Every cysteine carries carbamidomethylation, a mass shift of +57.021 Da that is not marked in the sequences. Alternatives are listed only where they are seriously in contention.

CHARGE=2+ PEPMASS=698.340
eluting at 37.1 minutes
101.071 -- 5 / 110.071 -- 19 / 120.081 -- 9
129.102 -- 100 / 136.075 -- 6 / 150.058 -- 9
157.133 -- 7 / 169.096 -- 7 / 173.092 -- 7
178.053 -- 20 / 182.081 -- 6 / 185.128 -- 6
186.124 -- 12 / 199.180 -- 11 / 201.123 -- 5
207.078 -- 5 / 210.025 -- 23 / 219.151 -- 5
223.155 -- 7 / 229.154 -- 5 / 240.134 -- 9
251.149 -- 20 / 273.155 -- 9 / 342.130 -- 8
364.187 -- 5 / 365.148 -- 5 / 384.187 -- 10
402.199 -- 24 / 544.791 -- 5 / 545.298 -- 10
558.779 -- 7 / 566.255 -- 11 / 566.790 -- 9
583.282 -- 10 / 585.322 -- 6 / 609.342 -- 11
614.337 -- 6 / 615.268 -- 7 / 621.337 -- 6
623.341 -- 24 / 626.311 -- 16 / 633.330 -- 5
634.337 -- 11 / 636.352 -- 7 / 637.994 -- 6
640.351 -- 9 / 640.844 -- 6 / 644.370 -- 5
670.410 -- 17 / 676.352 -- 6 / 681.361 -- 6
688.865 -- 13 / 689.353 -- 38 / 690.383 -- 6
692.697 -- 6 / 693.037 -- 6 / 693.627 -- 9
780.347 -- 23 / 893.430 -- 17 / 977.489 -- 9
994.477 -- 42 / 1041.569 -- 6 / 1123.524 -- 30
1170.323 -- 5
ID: SGKETICRVTGGM
Chance of being right: 99%
PTMs: only the fixed ones | Calculated mass: 1394.6646 Da | Matched intensity: 26% | Bonds covered: 9 of 12 | Protein: Small ribosomal subunit protein uS11 (RPS14, P62263) | Position in protein: 48-60 | Protein's organism: Homo sapiens | Cleavage: one end was not made by the enzyme
Matched peaks:
101.071 -- 5 (n/a) / 110.071 -- 19 (n/a) / 120.081 -- 9 (n/a)
129.102 -- 100 (n/a) / 136.075 -- 6 (n/a) / 150.058 -- 9 (y(1))
157.133 -- 7 (n/a) / 169.096 -- 7 (n/a) / 173.092 -- 7 (n/a)
178.053 -- 20 (n/a) / 182.081 -- 6 (n/a) / 185.128 -- 6 (n/a)
186.124 -- 12 (n/a) / 199.180 -- 11 (n/a) / 201.123 -- 5 (n/a)
207.078 -- 5 (y(2)) / 210.025 -- 23 (n/a) / 219.151 -- 5 (n/a)
223.155 -- 7 (n/a) / 229.154 -- 5 (n/a) / 240.134 -- 9 (n/a)
251.149 -- 20 (n/a) / 273.155 -- 9 (b(3)) / 342.130 -- 8 (n/a)
364.187 -- 5 (n/a) / 365.148 -- 5 (y(4)) / 384.187 -- 10 (b(4)-H2O)
402.199 -- 24 (b(4)) / 544.791 -- 5 (n/a) / 545.298 -- 10 (n/a)
558.779 -- 7 (n/a) / 566.255 -- 11 (n/a) / 566.790 -- 9 (b(10)(2+))
583.282 -- 10 (n/a) / 585.322 -- 6 (n/a) / 609.342 -- 11 (n/a)
614.337 -- 6 (n/a) / 615.268 -- 7 (n/a) / 621.337 -- 6 (n/a)
623.341 -- 24 (n/a) / 626.311 -- 16 (y(11)(2+)) / 633.330 -- 5 (n/a)
634.337 -- 11 (n/a) / 636.352 -- 7 (n/a) / 637.994 -- 6 (n/a)
640.351 -- 9 (n/a) / 640.844 -- 6 (n/a) / 644.370 -- 5 (n/a)
670.410 -- 17 (n/a) / 676.352 -- 6 (n/a) / 681.361 -- 6 (n/a)
688.865 -- 13 (n/a) / 689.353 -- 38 (n/a) / 690.383 -- 6 (n/a)
692.697 -- 6 (n/a) / 693.037 -- 6 (n/a) / 693.627 -- 9 (n/a)
780.347 -- 23 (y(7)) / 893.430 -- 17 (y(8)) / 977.489 -- 9 (n/a)
994.477 -- 42 (y(9)) / 1041.569 -- 6 (n/a) / 1123.524 -- 30 (y(10))
1170.323 -- 5 (n/a)

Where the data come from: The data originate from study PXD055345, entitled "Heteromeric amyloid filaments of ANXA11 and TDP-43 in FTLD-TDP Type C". The sample was sourced from Homo sapiens. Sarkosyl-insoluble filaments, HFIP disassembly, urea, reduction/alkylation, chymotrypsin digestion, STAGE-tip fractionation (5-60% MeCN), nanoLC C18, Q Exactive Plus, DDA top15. Sample details: material: prefrontal cortex, sarkosyl-insoluble filament extract; clinical group: FTLD-TDP type C; extract: sarkosyl-insoluble, chymotrypsin digest; fraction: 3. Proteolytic enzyme: chymotrypsin. Note that the data were acquired on Q Exactive Plus with HCD fragmentation.